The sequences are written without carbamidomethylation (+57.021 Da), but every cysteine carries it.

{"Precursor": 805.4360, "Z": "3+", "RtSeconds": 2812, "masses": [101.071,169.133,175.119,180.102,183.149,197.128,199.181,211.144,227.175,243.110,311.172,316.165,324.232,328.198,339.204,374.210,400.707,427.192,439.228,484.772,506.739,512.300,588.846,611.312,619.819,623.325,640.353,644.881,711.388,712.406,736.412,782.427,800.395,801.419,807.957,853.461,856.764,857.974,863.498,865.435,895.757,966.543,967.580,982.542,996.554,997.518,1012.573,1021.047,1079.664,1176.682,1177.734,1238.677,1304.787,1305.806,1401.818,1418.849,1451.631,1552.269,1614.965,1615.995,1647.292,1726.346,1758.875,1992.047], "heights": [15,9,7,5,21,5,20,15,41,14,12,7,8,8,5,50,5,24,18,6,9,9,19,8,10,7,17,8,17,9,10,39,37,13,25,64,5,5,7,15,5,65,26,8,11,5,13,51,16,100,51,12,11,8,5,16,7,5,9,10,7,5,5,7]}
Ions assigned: {"y1 +R": 175.119, "y5": 640.353, "y6 +A": 711.388, "y7 +A": 782.427, "y8 +A": 853.461, "y9 +L": 966.543, "y11 +PI": 1176.682, "y11^2+": 588.846, "y15^2+": 807.957, "y19^2+": 1021.047, "b2 +LL": 227.175, "b3 +M[Oxidation]": 374.210, "b7": 800.395, "y5-NH3": 623.325, "a2": 199.181, "internal PV-CO": 169.133, "internal PI-CO": 183.149, "internal PV": 197.128, "internal PI": 211.144, "internal NQ": 243.110, "internal PVN": 311.172, "internal QPI": 339.204, "internal PSNQ": 427.192, "internal NQPV": 439.228, "imm. Q": 101.071}
Assignment: LLM[Oxidation]PSNQPVNQPILAAAQSLHR (99%)
Formula: C105H176N32O31S
Calculated mass: 2413.2900 Da
Mass error: -1.6 ppm
Source protein: Vinculin (VCL, P18206)
Position in protein: 954-975
Taxon: Homo sapiens
Residues whose order the peaks leave open: P4-Q7, P8-Q11, P12-I13, Q18-H21

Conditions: This sample is of Homo sapiens origin. Fragment ions were generated by HCD.